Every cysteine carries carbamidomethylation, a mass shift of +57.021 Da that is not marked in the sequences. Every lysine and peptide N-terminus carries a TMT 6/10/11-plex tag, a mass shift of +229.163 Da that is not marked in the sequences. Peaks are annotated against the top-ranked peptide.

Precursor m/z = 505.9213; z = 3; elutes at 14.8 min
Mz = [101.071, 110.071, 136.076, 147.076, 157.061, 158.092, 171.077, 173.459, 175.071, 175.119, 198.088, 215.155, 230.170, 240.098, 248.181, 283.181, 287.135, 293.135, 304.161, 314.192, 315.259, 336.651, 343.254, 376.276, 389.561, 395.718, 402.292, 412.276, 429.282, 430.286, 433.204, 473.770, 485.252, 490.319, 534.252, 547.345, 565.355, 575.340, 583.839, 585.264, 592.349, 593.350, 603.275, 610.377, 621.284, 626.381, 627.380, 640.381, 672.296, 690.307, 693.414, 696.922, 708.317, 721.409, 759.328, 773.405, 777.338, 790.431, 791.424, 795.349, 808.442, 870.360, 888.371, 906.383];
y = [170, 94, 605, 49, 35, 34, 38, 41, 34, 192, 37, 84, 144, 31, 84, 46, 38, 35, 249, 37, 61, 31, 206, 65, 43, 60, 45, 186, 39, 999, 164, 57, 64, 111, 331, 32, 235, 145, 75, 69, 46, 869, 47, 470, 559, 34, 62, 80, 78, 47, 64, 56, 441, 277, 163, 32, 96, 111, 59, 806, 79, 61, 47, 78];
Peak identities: y1+ 175.119, y2+ 304.161, y3+ 433.204, y4+ 534.252, y5+ 621.284, y6+ 708.317, y7+ 795.349, b1+ 343.254, b2+ 430.286, b3+ 593.350, b4+ 721.409, b5+ 808.442, y1-NH3+ 158.092, y2-NH3+ 287.135, y5-H2O+ 603.275, y6-H2O+ 690.307, y7-H2O+ 777.338, y8-NH3+ 906.383, b2-H2O+ 412.276, b3-H2O+ 575.340, b5-H2O+ 790.431, a1+ 315.259, a2+ 402.292, a3+ 565.355, a4+ 693.414, int. SS-CO 147.076, int. SS-H2O 157.061, int. SS 175.071, Q immonium 101.071, Y immonium 136.076, cleaved tag 230.170
Likeliest peptide: ISYQSSSTEER
Certainty: 0.99
Error: +0.3 ppm
Backbone bonds with an ion: 10 of 10
Precursor neutral mass: 1514.742 Da

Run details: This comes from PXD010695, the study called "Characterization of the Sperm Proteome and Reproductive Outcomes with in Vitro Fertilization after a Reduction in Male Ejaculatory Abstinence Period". The specimen is from Homo sapiens. Sample details: material: sperm from semen; clinical group: normal. Enzymatic digestion was performed using trypsin. These are HCD spectra acquired on Orbitrap Fusion.